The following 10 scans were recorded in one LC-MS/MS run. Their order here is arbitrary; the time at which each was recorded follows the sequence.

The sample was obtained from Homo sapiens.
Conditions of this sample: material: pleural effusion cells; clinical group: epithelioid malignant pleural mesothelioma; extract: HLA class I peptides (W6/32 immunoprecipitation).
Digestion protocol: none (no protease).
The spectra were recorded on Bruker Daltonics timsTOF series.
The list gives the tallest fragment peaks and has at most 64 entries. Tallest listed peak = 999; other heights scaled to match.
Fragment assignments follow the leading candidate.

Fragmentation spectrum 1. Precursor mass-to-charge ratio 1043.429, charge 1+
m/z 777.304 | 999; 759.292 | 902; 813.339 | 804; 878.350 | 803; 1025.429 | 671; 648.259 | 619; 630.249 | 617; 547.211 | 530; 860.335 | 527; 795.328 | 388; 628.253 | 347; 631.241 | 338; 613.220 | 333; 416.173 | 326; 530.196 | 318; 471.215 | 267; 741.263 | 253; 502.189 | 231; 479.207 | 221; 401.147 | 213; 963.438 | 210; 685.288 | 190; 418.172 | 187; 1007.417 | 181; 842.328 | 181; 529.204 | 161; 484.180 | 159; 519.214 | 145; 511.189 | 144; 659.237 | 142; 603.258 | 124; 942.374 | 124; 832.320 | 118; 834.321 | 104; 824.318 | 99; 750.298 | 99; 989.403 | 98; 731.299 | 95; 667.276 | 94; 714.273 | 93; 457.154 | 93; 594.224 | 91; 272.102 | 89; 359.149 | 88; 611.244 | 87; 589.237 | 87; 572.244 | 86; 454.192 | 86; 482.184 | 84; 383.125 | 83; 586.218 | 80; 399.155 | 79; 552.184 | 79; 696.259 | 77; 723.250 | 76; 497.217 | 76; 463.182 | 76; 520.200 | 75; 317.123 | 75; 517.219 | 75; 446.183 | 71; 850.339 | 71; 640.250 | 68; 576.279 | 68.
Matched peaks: y4 at 497.22, y5 at 628.25, y6 at 685.29, y7 at 813.34, y8 at 942.37, b3 at 359.15, b4 at 416.17, b5 at 547.21, b6 at 648.26, b7 at 777.30, b8 at 878.35, y4-H2O at 479.21, y6-H2O at 667.28, y7-H2O at 795.33, b4-NH3 at 399.16, b5-H2O at 529.20, b5-NH3 at 530.20, b6-H2O at 630.25, b6-NH3 at 631.24, b7-H2O at 759.29, b8-H2O at 860.34, a5 at 519.21, parent-H2O at 1025.43, internal-QGM at 317.12, internal-QGMT at 418.17, internal-MTET at 463.18
Matches:
  TEQGMTETF	99%
RT: 21.3 min

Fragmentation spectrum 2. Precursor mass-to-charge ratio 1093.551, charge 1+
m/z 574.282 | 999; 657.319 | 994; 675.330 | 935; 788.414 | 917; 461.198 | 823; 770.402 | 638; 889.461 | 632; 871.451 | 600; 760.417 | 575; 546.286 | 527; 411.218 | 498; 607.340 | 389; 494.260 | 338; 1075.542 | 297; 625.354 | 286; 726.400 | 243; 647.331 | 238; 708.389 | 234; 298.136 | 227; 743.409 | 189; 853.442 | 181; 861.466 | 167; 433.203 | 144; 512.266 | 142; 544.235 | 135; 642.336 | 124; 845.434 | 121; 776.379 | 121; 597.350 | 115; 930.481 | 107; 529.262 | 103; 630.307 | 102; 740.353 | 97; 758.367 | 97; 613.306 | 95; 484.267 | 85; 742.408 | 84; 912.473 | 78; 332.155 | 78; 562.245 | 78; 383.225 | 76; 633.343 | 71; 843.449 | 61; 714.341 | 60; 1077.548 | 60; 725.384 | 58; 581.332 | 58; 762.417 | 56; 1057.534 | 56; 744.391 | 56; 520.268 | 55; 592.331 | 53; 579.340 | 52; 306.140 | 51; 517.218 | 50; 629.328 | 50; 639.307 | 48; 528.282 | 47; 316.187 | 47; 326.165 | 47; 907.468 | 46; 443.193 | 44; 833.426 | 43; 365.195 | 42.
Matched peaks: y2 at 306.14, y4 at 520.27, y5 at 633.34, y6 at 762.42, y7 at 833.43, y8 at 930.48, b3 at 332.16, b4 at 461.20, b5 at 574.28, b6 at 675.33, b7 at 788.41, b8 at 889.46, y6-H2O at 744.39, y8-H2O at 912.47, b4-H2O at 443.19, b6-H2O at 657.32, b7-H2O at 770.40, b8-H2O at 871.45, a4 at 433.20, a5 at 546.29, a6 at 647.33, a7 at 760.42, a8 at 861.47, parent-H2O at 1075.54, internal-PAE at 298.14, internal-TLT at 316.19, internal-PAEI at 411.22, internal-PAEIT at 512.27, internal-PAEITL at 625.35
Matches:
  YPAEITLTW	99%
RT: 53.3 min

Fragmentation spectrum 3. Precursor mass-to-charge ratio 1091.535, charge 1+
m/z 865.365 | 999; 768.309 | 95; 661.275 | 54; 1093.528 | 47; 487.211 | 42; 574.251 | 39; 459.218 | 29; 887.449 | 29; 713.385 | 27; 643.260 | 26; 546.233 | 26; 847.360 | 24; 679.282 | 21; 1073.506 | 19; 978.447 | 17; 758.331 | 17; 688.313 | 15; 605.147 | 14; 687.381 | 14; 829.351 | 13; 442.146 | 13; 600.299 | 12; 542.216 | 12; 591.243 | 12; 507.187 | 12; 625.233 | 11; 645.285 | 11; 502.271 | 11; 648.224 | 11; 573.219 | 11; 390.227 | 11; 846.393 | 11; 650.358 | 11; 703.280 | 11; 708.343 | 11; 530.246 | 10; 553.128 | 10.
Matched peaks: y4 at 542.22, y6 at 768.31, y7 at 865.37, y8 at 978.45, b6 at 713.39, b8 at 887.45, y7-H2O at 847.36, parent-H2O at 1073.51, internal-PPEY at 487.21, internal-PPEYS at 574.25, internal-PPEYSS at 661.28
Matches:
  ILPPEYSSW	99%
RT: 40.1 min

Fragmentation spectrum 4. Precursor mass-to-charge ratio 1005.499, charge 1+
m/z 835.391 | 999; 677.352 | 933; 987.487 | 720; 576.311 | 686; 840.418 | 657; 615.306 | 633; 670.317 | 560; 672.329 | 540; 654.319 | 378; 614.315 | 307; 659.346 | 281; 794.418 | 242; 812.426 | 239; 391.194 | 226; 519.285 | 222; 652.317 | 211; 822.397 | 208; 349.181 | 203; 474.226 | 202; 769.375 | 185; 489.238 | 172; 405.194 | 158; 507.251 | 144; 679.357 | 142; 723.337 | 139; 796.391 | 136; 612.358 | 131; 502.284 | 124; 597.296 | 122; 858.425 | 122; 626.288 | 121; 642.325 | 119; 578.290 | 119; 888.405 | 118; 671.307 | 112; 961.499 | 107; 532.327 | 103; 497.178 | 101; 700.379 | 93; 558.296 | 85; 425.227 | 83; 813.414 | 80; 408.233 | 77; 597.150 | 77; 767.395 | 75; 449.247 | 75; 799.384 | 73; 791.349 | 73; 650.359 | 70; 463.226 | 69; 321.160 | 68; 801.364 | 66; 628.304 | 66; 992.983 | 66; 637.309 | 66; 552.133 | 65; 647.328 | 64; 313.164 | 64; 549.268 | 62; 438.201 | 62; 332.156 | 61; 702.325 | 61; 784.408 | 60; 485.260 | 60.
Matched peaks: y5 at 615.31, y6 at 672.33, y7 at 835.39, b4 at 391.19, b5 at 519.29, b6 at 576.31, b7 at 677.35, b8 at 840.42, y5-H2O at 597.30, y6-H2O at 654.32, y8-H2O at 888.41, b6-H2O at 558.30, b7-H2O at 659.35, b8-H2O at 822.40, a8 at 812.43, parent-H2O at 987.49, internal-YGK at 349.18
Matches:
  VAYGKGTYF	99%
RT: 20.9 min

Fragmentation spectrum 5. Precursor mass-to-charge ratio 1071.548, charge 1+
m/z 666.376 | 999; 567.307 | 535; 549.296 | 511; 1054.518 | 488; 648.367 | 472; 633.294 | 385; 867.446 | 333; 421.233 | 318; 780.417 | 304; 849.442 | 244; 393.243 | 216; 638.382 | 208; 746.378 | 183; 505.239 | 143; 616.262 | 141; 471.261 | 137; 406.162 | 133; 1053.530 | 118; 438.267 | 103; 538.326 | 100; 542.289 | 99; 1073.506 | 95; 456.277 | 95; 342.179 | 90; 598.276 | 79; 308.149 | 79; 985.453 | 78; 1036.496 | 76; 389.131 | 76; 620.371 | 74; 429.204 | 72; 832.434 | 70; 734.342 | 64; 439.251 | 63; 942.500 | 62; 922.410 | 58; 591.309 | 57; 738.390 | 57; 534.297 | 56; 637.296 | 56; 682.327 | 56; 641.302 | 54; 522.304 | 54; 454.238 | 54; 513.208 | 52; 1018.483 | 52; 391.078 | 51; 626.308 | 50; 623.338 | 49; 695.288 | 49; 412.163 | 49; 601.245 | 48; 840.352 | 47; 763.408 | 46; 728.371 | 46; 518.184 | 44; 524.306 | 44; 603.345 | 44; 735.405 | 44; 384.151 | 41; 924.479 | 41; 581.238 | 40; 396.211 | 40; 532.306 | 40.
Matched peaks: y3 at 406.16, y4 at 505.24, y5 at 633.29, y6 at 746.38, y8 at 942.50, b4 at 439.25, b5 at 567.31, b6 at 666.38, b7 at 780.42, b8 at 867.45, y5-NH3 at 616.26, y6-H2O at 728.37, y8-H2O at 924.48, b5-H2O at 549.30, b6-H2O at 648.37, b8-H2O at 849.44, a6 at 638.38, parent-H2O at 1053.53, parent-NH3 at 1054.52, internal-QVN at 342.18, internal-QVNS at 429.20, internal-PVIQ at 438.27
Matches:
  EPVIQVNSW	99%
RT: 39.4 min

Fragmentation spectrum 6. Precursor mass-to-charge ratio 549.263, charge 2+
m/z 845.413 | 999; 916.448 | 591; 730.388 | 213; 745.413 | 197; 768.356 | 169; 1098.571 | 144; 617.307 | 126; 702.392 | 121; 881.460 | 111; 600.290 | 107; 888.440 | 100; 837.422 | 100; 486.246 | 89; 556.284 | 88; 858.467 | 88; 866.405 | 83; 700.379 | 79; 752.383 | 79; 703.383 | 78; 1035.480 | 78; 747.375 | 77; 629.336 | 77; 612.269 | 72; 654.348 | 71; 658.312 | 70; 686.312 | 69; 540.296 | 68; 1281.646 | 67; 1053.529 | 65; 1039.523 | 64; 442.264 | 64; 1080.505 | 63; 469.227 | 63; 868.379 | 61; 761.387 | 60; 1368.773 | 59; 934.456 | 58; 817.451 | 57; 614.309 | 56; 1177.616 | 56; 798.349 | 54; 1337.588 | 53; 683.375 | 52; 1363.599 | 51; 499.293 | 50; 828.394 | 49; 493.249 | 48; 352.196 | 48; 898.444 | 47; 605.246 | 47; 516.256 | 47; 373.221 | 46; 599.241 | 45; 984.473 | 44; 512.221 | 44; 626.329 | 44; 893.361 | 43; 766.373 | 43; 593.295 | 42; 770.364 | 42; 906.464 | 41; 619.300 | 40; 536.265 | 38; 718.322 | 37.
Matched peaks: y5 at 612.27, y6 at 768.36, y7 at 881.46, b5 at 617.31, b6 at 730.39, b7 at 845.41, b8 at 916.45, b4-NH3 at 469.23, b5-NH3 at 600.29, b7-NH3 at 828.39, b8-H2O at 898.44, a6 at 702.39, internal-RMID at 516.26
Matches:
  DTIRMIDAY	99%
RT: 29.9 min

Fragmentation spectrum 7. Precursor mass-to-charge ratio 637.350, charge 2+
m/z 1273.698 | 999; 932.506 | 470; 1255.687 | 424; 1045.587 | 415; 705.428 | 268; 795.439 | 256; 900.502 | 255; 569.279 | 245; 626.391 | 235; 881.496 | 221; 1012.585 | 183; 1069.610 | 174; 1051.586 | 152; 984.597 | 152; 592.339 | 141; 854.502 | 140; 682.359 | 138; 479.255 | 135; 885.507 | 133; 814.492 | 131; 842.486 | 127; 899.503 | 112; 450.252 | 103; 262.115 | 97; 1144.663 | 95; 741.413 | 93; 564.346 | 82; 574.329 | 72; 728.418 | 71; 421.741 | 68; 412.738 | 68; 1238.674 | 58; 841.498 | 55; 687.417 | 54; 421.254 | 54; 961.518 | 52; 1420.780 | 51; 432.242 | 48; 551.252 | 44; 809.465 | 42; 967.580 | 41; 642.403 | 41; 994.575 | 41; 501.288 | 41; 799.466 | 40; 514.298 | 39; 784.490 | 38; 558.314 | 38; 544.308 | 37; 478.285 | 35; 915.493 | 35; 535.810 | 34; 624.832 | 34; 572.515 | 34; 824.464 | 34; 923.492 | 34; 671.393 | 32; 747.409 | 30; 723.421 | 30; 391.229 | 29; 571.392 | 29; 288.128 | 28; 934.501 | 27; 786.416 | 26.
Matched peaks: y2 at 262.12, y5 at 569.28, y6 at 682.36, y7 at 795.44, y8 at 932.51, y9 at 1045.59, y10 at 1144.66, b4 at 479.26, b5 at 592.34, b6 at 705.43, b7 at 842.49, b7 2+ at 421.74, b8 at 899.50, b8 2+ at 450.25, b9 at 1012.59, b10 at 1069.61, b5-H2O at 574.33, b6-H2O at 687.42, b7-H2O at 824.46, b7-H2O 2+ at 412.74, b8-H2O at 881.50, b9-H2O at 994.58, b10-H2O at 1051.59, a5 at 564.35, a7 at 814.49, a9 at 984.60, parent at 1273.70, internal-ILHG at 421.25, internal-HILH at 501.29
Matches:
  EVLHILHGLGW	99%
RT: 51.5 min

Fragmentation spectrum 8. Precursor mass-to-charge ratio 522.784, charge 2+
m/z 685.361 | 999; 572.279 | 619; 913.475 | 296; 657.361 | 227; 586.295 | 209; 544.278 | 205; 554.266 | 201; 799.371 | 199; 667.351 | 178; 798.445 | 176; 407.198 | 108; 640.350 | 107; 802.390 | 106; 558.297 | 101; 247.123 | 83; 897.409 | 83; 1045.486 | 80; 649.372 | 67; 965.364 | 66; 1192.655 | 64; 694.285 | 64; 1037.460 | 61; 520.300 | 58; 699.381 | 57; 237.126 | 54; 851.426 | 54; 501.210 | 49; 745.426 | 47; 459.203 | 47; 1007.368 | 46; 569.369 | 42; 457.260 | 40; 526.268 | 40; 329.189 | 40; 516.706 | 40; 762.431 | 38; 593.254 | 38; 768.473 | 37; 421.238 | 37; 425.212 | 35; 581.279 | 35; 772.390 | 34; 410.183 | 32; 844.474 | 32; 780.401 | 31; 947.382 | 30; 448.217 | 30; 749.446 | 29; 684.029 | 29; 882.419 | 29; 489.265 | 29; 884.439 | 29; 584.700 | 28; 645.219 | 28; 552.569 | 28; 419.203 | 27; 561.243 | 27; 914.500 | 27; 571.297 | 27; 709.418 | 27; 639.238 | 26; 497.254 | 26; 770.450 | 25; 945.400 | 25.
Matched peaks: y2 at 247.12, b4 at 425.21, b5 at 572.28, b6 at 685.36, b7 at 798.45, b8 at 913.48, b4-H2O at 407.20, b5-H2O at 554.27, b6-H2O at 667.35, a5 at 544.28, a6 at 657.36, a7 at 770.45, internal-FLID at 489.27
Matches:
  VHSTFLIDL	99%
RT: 49.4 min

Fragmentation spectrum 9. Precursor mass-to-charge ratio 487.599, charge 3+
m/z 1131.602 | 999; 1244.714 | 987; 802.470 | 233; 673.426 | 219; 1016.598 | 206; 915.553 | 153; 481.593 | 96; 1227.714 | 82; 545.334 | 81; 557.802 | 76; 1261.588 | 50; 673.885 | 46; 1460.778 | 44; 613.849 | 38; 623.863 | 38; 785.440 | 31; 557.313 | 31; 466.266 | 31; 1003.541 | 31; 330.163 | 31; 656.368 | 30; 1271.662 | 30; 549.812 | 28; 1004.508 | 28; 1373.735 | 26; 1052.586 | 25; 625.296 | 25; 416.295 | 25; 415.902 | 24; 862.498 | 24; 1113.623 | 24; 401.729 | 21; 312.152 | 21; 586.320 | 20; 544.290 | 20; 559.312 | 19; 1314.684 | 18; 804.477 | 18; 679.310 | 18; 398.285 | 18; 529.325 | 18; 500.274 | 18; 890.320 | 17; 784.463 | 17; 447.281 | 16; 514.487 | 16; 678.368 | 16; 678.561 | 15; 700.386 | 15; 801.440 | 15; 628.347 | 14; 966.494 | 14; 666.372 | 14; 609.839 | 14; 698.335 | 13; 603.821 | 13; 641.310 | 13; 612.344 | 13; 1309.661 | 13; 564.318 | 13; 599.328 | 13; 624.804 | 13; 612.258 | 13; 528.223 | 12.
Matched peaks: y3 at 416.30, y4 at 545.33, y5 at 673.43, y6 at 802.47, y7 at 915.55, y8 at 1016.60, y10 at 1244.71, b3 at 330.16, b11 at 1314.68, y3-H2O at 398.29, y6-H2O at 784.46, y6-NH3 at 785.44, y9-H2O at 1113.62, y9-H2O 2+ at 557.31, y9-NH3 2+ at 557.80, y10-H2O 2+ at 613.85, b3-H2O at 312.15, b5-H2O at 528.22, b6-H2O at 641.31, parent-H2O 3+ at 481.59, parent at 1460.78, internal-IEKE at 500.27
Matches:
  DTIDTIEKEIRK	99%
RT: 27.4 min

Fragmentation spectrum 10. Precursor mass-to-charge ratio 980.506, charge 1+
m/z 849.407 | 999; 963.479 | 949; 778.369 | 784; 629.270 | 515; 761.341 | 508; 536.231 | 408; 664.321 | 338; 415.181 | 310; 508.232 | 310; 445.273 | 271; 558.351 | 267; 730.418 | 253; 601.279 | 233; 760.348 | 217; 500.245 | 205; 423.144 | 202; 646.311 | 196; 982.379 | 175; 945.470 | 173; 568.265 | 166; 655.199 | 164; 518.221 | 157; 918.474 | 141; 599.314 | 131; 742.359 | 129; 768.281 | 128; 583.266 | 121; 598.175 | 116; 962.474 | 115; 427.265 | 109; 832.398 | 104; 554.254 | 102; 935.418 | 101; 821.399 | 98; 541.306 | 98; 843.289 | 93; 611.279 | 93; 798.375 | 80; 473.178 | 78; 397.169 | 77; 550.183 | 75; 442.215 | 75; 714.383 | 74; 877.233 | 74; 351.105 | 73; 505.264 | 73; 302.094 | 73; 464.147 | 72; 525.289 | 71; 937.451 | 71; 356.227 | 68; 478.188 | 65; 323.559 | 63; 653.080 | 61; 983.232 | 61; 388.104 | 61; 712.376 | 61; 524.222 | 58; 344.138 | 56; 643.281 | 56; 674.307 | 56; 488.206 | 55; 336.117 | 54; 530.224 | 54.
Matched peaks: y4 at 445.27, y5 at 558.35, y7 at 730.42, b4 at 423.14, b5 at 536.23, b6 at 664.32, b7 at 778.37, b8 at 849.41, y4-H2O at 427.27, y7-H2O at 712.38, b5-H2O at 518.22, b6-H2O at 646.31, b7-H2O at 760.35, b7-NH3 at 761.34, b8-NH3 at 832.40, a5 at 508.23, a8 at 821.40, parent-H2O at 962.47, parent-NH3 at 963.48, internal-YGD at 336.12, internal-LKN at 356.23
Matches:
  SYGDLKNAI	99%
RT: 21.3 min